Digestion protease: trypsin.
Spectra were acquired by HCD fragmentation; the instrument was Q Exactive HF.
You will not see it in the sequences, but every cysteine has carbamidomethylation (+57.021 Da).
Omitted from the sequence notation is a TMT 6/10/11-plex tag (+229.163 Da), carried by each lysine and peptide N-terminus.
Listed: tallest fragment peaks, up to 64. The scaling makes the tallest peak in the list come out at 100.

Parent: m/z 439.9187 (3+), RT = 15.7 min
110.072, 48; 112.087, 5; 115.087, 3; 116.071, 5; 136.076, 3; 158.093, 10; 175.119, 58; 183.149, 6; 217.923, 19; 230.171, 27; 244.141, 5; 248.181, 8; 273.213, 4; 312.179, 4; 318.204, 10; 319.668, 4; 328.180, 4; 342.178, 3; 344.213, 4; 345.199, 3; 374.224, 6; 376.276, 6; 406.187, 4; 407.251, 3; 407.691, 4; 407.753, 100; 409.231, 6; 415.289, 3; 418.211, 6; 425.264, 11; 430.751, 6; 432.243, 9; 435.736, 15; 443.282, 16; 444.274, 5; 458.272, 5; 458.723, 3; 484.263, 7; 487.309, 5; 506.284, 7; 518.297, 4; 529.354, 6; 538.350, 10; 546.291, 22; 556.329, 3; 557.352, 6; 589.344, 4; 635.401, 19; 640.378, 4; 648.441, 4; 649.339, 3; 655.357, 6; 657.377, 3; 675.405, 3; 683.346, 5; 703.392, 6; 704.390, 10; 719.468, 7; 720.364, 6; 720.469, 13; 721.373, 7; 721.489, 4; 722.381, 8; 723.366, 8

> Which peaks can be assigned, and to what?
110.072 -> imm. H; 112.087 -> imm. R-NH3; 158.093 -> y1-NH3; 175.119 -> y1; 230.171 -> tag ion; 312.179 -> y2; 318.204 -> y5 2+; 342.178 -> b4 2+; 407.251 -> y3-H2O; 425.264 -> y3; 432.243 -> b2; 518.297 -> a3; 538.350 -> y4; 546.291 -> b3; 635.401 -> y5; 655.357 -> a4; 683.346 -> b4

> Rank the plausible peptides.
MANHPLLHR [0.99]

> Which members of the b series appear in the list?
b2, b3 and b4.

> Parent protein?
SWI/SNF-related matrix-associated actin-dependent regulator of chromatin subfamily A containing DEAD/H box 1 (Smarcad1, D3Z9Z9), residues 779 to 787.